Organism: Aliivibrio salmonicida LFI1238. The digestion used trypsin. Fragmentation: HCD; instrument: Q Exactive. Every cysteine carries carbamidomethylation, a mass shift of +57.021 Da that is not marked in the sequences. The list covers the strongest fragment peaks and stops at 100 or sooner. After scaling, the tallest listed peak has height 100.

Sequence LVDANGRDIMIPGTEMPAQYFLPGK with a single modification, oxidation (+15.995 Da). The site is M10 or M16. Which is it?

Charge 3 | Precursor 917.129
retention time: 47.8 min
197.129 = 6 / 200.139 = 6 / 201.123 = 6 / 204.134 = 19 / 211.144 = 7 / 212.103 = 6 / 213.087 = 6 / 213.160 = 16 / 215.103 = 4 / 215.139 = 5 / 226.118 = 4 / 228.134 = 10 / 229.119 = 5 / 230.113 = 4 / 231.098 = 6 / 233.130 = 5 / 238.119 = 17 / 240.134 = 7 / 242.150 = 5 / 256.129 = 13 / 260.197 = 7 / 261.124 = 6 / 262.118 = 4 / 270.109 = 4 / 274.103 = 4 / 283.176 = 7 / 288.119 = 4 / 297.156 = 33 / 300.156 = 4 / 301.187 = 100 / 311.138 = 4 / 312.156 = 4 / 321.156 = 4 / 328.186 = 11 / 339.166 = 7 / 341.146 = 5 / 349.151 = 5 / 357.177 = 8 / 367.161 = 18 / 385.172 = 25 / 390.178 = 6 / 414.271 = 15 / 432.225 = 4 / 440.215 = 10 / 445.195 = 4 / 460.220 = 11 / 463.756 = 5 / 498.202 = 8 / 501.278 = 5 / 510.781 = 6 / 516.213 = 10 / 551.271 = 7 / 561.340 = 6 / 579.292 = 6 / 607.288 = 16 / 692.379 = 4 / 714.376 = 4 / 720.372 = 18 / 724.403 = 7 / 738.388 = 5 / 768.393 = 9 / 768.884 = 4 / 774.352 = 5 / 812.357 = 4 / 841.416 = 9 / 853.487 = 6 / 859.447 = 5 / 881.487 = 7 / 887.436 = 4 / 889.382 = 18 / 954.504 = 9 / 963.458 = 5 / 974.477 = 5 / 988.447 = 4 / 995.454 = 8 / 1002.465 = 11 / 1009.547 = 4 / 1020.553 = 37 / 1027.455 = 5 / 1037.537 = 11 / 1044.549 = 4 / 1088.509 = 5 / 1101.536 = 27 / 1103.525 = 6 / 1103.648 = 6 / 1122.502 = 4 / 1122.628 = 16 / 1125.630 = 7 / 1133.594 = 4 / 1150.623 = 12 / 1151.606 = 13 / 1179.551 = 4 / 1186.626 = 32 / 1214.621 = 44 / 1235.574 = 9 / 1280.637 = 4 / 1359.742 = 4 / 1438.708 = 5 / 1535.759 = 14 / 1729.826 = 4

What is seen for b10 at 1101.536, b11 at 1214.621 and y14 at 1535.759 fits M10 and does not fit M16. M10 bears the modification, and the peptide is LVDANGRDIM[Oxidation]IPGTEMPAQYFLPGK.

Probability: 0.99
Explained peaks: 204.134 [y2]; 213.160 [b2]; 238.119 [internal PGT-18]; 256.129 [internal PGT]; 270.109 [internal GTE-18]; 283.176 [y3-18]; 288.119 [internal GTE]; 297.156 [internal PAQ]; 301.187 [y3]; 328.186 [b3]; 385.172 [internal PGTE]; 414.271 [y4]; 460.220 [internal PAQY]; 510.781 [y9(2+)]; 516.213 [internal PGTEM]; 551.271 [b10(2+)]; 561.340 [y5]; 607.288 [internal PAQYF]; 720.372 [internal PAQYFL]; 724.403 [y6]; 841.416 [b8]; 954.504 [b9]; 1020.553 [y9]; 1037.537 [b10-64]; 1101.536 [b10]; 1150.623 [b11-64]; 1186.626 [a11]; 1214.621 [b11]; 1280.637 [y11]; 1438.708 [y13]; 1535.759 [y14]; 1729.826 [b16]